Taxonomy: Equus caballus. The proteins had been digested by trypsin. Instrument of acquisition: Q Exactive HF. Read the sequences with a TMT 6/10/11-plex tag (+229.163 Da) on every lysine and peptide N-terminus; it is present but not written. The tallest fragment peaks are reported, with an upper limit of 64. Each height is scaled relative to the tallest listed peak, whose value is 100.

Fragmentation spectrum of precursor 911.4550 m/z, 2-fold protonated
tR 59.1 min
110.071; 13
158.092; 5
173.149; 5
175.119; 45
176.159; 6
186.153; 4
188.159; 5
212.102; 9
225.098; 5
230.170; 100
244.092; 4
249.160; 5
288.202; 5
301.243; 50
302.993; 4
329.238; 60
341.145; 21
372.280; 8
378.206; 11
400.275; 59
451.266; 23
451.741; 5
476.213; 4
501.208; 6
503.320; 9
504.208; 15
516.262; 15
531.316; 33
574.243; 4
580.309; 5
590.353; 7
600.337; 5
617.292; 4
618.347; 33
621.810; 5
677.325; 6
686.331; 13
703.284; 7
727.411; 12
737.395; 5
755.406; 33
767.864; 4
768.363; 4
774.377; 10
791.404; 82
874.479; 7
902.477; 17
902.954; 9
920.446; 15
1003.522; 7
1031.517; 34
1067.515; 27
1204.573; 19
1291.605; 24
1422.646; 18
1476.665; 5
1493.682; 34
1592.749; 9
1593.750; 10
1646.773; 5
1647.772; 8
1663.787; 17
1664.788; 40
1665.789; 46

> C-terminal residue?
Arginine, i.e. R.

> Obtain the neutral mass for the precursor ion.
In daltons, 1820.895, from (m/z − 1.00728) × 2.

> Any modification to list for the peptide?
None.

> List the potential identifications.
VAMSHFEPNEYIR, high

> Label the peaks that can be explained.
{"110.071": "imm(H)", "158.092": "y1-NH3", "175.119": "y1", "212.102": "PN internal", "225.098": "SH internal", "230.170": "tag ion", "244.092": "NE internal", "288.202": "y2", "301.243": "a1", "329.238": "b1", "341.145": "EPN internal", "372.280": "a2", "400.275": "b2", "451.266": "y3", "451.741": "b6 2+", "501.208": "SHFE internal", "503.320": "a3", "504.208": "PNEY internal", "516.262": "b7 2+", "531.316": "b3", "580.309": "y4", "590.353": "a4", "600.337": "b4-H2O", "617.292": "PNEYI internal", "618.347": "b4", "621.810": "b9 2+", "677.325": "y5-NH3", "686.331": "b10 2+", "727.411": "a5", "737.395": "b5-H2O", "755.406": "b5", "767.864": "b11 2+", "768.363": "b11 2+ 13C", "774.377": "y6-NH3", "791.404": "y6", "874.479": "a6", "902.477": "b6", "902.954": "p-NH3 2+", "920.446": "y7", "1003.522": "a7", "1031.517": "b7", "1067.515": "y8", "1204.573": "y9", "1291.605": "y10", "1422.646": "y11", "1476.665": "y12-NH3", "1493.682": "y12"}

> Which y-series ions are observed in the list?
y1, y2, y3, y4, y6, y7, y8, y9, y10, y11 and y12.

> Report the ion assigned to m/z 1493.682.
m/z 1493.682, ion y12, the last 12 residues (AMSHFEPNEYIR), charge 1+.

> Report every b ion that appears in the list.
b1, b2, b3, b4, b5, b6, b7, b9, b10 and b11.

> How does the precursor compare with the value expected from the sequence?
By calculation the m/z is 911.4614, which means an error of -7.0 ppm.